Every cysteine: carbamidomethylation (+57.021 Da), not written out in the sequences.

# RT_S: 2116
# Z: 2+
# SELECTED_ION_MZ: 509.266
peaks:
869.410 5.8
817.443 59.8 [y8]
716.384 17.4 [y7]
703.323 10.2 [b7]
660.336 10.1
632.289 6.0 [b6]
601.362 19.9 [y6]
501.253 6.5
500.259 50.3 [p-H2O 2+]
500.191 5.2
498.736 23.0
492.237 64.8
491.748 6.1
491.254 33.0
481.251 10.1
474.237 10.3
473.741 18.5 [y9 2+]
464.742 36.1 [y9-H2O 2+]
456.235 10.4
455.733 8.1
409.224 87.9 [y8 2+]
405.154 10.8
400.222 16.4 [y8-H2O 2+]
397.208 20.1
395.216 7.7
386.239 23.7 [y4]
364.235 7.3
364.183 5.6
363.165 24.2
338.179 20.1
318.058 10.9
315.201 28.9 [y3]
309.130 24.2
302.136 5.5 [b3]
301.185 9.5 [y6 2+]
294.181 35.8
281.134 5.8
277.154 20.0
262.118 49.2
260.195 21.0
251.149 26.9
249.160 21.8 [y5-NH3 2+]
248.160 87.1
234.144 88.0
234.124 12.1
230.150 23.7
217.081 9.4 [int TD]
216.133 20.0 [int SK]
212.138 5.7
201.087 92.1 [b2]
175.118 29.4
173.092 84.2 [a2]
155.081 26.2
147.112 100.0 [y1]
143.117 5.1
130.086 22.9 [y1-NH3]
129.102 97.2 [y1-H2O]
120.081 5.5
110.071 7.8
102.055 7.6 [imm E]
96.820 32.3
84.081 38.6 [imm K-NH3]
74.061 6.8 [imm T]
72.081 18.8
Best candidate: AETDSKAPAK
Certainty: 99%
Also possible: none in contention
Modifications: none
Monoisotopic mass: 1016.5138 Da
Bond coverage: 7 of 9
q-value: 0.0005

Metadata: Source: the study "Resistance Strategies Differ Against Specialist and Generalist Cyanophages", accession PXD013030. Experimental condition: organism: Synechococcus; treatment: uninfected. Digested with trypsin. Instrument = Q Exactive; fragmentation = HCD.